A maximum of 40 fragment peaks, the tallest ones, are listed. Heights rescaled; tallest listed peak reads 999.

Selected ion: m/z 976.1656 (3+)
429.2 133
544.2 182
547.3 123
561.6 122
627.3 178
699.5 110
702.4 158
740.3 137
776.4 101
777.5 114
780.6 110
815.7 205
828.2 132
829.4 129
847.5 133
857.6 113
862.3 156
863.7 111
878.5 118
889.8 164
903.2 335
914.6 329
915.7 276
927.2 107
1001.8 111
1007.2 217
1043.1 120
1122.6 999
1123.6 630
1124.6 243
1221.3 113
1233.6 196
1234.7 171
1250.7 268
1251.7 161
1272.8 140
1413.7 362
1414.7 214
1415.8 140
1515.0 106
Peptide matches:
- IKLMSELVSN[Deamidated]GVQIYQFPTDDDTIAK | 80%
- another sequence or form | 20%
Precursor neutral mass: 2925.475 Da
Fragment matches:
547.3  y5+
702.4  b6+
777.5  y7+
815.7  b7+
828.2  y14++
878.5  y8+
903.2  b16++
914.6  b8+
1001.8  b9+
1007.2  y18++
1122.6  y10+
1123.6  y10+ iso1
1221.3  y22++
1233.6  y11-NH3+
1234.7  y11-NH3+ iso1
1250.7  y11+
1251.7  y11+ iso1
1272.8  b12+
1413.7  y12+
1414.7  y12+ iso1

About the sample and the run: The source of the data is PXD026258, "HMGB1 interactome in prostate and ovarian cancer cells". Sample from Homo sapiens. Sample details: material: cancer cells. The digestion used trypsin. The instrument was LTQ Orbitrap Velos, and the fragmentation method was CID. Fragments were measured at unit resolution, so match them within 0.5 m/z.